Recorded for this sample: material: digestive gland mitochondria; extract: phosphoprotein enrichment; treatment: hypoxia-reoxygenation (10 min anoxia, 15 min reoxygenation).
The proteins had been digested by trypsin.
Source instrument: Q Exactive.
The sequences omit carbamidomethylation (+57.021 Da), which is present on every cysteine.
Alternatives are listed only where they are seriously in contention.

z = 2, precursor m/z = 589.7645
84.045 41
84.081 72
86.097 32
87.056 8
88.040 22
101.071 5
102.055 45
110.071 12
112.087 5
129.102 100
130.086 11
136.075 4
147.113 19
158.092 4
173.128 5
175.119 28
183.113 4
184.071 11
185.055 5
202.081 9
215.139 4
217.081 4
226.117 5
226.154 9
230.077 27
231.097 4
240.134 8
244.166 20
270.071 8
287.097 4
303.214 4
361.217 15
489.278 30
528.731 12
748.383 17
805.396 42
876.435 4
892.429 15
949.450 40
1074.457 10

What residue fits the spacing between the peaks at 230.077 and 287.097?
With a residue mass of 57.021, glycine (G) matches the gap of 57.020.

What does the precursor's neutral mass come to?
Mass (neutral) 1177.514 Da, computed as (m/z − 1.00728) × 2.

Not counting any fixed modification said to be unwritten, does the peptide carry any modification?
Nope.

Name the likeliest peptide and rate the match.
NDGSGCVQSVR
How sure: 0.99

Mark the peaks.
84.045	immonium Q-NH3
87.056	a1
88.040	immonium D
101.071	immonium Q
112.087	immonium R-NH3
158.092	y1-NH3
175.119	y1
202.081	a2
230.077	b2
270.071	b3-NH3
287.097	b3
361.217	y3
489.278	y4
748.383	y6
805.396	y7
892.429	y8
949.450	y9

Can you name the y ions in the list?
y1, y3, y4, y6, y7, y8 and y9.

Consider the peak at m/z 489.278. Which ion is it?
Peak at m/z 489.278, assigned y4: the last 4 residues (QSVR), charge 1+.

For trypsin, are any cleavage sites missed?
There are none.

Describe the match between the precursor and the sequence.
By calculation the m/z is 589.7646, which means an error of -0.1 ppm.